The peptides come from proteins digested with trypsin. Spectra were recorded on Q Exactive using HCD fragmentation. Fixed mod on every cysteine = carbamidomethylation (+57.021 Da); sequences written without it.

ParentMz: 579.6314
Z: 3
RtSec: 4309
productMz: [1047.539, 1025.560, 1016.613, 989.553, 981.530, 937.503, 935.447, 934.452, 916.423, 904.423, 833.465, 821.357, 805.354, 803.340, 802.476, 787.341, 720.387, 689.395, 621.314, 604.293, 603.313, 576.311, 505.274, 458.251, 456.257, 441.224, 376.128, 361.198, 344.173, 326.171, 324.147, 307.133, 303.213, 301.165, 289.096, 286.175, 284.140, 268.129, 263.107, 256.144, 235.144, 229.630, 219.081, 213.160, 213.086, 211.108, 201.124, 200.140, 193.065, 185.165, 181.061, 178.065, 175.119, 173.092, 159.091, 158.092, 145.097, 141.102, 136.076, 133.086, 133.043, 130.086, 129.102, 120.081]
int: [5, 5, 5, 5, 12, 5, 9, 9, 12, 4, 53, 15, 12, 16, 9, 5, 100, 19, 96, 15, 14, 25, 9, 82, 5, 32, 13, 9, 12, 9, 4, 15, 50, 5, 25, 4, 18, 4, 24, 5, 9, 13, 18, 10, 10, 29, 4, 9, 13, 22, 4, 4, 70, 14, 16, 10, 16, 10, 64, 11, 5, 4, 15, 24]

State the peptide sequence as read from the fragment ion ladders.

Precursor neutral mass is 1735.872 Da (m/z 579.6314, charge state 3+).

y ions: C-terminus first, starting mass water plus a proton (19.018):
y1 175.119: +156.101 = R
y2 361.198: +186.079 = W
y3 458.251: +97.053 = P
y4 621.314: +163.063 = Y
y5 720.387: +99.073 = V
y6 833.465: +113.078 = L/I
y? 989.553: +156.088 = a gap (could be R, or G + V, in either order)
Mass difference, last y ion to MH+: 747.33 = a gap, left open

The b-ion series, read from the N-terminus, with a start of 1.007 (one proton):
b2 173.092: +172.085 = a gap (could be A + T, in either order)
b3 286.175: +113.083 = L/I
b? 805.354: +519.179 = a gap, left open
b? 904.423: +99.069 = V

Given the precursor mass, the b ion at 286.175 and the y ion at 989.553 break bonds that are 462.16 apart: a gap, left open
Given the precursor mass, the b ion at 805.354 and the y ion at 989.553 break bonds that are 57.02 apart: G

These singly charged ions give only part of the sequence: <gap 172.085>L<gap 462.16>GVLVYPWR. Read L as L or I.

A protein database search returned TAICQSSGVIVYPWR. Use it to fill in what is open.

TA weighs 172.085, for the gap of 172.085.
C(+57.02)QSS weighs 462.153, for the gap of 462.16.
Whole peptide: calculated 1735.872 Da, measured 1735.872.

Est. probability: 99%
Interpreted peaks: 133.04 [imm. C(cam)], 136.08 [imm. Y], 145.10 [a2], 158.09 [y1-NH3], 159.09 [imm. W], 173.09 [b2], 175.12 [y1], 185.17 [internal VI-CO], 213.16 [internal VI], 229.63 [y3²⁺], 256.14 [internal PW-CO], 284.14 [internal PW], 286.18 [b3], 289.10 [internal CQ], 344.17 [y2-NH3], 361.20 [y2], 376.13 [internal CQS], 441.22 [y3-NH3], 458.25 [y3], 604.29 [y4-NH3], 621.31 [y4], 720.39 [y5], 787.34 [b8-H2O], 805.35 [b8], 833.47 [y6], 904.42 [b9], 989.55 [y8]